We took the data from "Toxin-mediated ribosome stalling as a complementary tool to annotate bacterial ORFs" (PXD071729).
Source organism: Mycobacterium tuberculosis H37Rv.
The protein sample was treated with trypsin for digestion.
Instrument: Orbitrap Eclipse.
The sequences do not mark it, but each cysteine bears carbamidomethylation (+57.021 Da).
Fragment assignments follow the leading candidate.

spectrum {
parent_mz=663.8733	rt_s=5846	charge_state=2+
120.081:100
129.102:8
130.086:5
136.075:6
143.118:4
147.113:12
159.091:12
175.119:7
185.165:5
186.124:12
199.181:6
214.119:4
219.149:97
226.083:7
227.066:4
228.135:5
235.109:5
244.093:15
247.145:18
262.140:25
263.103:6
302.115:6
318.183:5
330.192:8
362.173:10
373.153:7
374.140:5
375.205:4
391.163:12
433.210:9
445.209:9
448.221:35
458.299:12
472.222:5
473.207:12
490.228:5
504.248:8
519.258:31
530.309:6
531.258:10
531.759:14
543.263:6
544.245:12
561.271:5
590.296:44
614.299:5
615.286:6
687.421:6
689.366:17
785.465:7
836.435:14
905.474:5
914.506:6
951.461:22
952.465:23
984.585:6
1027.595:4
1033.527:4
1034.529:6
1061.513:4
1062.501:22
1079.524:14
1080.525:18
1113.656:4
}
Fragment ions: 175.119 -> y1+; 530.309 -> y6+; 785.465 -> y9+; 914.506 -> y10+; 1027.595 -> y11+
Peptide: DAIIEAALGAGGIR
Match confidence: 90%
Alternative assignments: nothing close
PTMs: none
Mass error: +1.3 ppm
Cleavages seen: 5 of 13
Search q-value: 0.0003
Protein match: NADH-quinone oxidoreductase subunit L (nuoL, P9WIW1)
Protein's organism: Mycobacterium tuberculosis
Precursor neutral mass: 1325.732 Da
Likely also present: FVQDFVAAWDK (2+, m/z 663.33): 147.113 -> y1+; 247.145 -> b2+; 262.140 -> y2+; 375.205 -> b3+; 448.221 -> y3+; 490.228 -> b4+; 519.258 -> y4+; 590.296 -> y5+; 689.366 -> y6+; 836.435 -> y7+; 951.461 -> y8+; 1079.524 -> y9+